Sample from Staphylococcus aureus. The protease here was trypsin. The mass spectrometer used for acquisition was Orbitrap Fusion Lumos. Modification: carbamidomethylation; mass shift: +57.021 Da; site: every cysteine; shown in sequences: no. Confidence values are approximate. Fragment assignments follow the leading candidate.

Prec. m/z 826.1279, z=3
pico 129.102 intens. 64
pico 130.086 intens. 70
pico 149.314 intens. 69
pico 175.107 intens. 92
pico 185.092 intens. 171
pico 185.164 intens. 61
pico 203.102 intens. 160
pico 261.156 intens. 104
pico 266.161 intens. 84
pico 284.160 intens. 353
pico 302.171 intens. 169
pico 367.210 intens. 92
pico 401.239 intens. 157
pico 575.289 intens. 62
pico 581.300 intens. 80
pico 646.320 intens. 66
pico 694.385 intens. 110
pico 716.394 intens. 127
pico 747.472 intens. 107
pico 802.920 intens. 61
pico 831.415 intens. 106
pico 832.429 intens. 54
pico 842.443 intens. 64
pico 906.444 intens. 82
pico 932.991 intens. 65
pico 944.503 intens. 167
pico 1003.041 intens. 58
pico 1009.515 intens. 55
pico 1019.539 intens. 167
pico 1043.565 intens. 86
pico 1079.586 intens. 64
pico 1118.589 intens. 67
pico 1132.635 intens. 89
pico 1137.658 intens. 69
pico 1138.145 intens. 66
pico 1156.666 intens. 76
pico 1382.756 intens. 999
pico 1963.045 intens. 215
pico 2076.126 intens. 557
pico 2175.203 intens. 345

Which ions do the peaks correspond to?
129.10 y1-18, 130.09 y1-17, 175.11 a2, 185.09 b2-18, 203.10 b2, 261.16 y2, 266.16 internal HK, 284.16 b3-18, 302.17 b3, 367.21 internal THK, 401.24 b4, 716.39 y6, 831.42 y7, 944.50 y8, 1043.57 y9, 1079.59 y19-17^2, 1156.67 y10, 1382.76 y12, 1963.05 y17, 2076.13 y18, 2175.20 y19

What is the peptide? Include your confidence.
TTVVIVDTHKPELVLDENVLNK, 99%

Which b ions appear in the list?
b2, b3 and b4.

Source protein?
Cyclic-di-AMP phosphodiesterase (cdnD, A0A0U1MUE2), residues 418 to 439; the same sequence is also encoded elsewhere (other genes: 7).

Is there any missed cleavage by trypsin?
Missed sites: 0.

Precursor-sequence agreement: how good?
Taking 826.1268 as the calculated m/z, the error equals +1.4 ppm.